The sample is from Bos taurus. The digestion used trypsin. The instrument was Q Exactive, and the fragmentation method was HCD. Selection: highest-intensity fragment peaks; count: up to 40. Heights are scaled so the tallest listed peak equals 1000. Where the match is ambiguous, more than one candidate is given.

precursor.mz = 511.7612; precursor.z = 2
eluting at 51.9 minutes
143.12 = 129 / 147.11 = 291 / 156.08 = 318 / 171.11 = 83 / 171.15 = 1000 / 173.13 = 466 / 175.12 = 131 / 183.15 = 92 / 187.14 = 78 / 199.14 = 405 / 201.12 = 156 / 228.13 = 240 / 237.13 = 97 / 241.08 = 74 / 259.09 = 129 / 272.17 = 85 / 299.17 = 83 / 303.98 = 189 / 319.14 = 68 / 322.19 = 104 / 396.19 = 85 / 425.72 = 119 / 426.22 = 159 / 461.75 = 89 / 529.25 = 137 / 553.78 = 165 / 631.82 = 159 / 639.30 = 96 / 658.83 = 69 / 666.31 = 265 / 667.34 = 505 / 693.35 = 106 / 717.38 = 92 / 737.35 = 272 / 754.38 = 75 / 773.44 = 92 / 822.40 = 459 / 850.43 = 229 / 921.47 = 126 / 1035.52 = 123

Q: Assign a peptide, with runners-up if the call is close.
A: TVEELEFR
Certainty: 99%

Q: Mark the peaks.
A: 175.12 (y1) | 322.19 (y2) | 693.35 (y5) | 822.40 (y6) | 921.47 (y7) | 201.12 (b2) | 173.13 (a2)

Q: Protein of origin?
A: DNA-directed RNA polymerase I subunit RPA34 (POLR1G, F6QVL1), residues 277 to 284.